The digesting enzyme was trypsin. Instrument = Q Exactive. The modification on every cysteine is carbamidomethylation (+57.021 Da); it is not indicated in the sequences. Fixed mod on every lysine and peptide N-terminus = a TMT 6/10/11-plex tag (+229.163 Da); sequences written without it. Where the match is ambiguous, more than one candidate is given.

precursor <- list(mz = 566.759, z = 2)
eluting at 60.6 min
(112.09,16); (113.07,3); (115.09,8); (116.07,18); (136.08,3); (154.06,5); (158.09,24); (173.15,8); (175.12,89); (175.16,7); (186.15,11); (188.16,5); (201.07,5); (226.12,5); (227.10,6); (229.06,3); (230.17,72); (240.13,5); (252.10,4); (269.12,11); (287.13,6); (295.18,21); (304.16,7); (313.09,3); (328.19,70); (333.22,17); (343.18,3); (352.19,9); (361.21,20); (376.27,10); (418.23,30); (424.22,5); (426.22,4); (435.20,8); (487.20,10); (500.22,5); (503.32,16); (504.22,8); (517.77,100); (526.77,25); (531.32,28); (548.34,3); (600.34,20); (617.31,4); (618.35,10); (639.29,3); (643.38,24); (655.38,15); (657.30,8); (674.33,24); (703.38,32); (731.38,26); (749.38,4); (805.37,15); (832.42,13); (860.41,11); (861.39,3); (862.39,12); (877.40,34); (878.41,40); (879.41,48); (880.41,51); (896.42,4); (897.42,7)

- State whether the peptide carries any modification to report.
  Yes, phosphorylation on S4.

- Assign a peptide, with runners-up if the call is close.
  MGLS[+79.9663]MER
Conf.: confident
Other contenders: none found

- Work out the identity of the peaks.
  112.09: immonium R-NH3, 158.09: y1-NH3+, 175.12: y1+, 230.17: tag ion, 287.13: y2-NH3+, 304.16: y2+, 333.22: a1+, 361.21: b1+, 418.23: b2+, 435.20: y3+, 503.32: a3+, 504.22: y4-H3PO4+, 517.77: prec-H3PO4++, 531.32: b3+, 600.34: b4-H3PO4+, 617.31: y5-H3PO4+, 674.33: y6-H3PO4+, 731.38: b5-H3PO4+, 860.41: b6-H3PO4+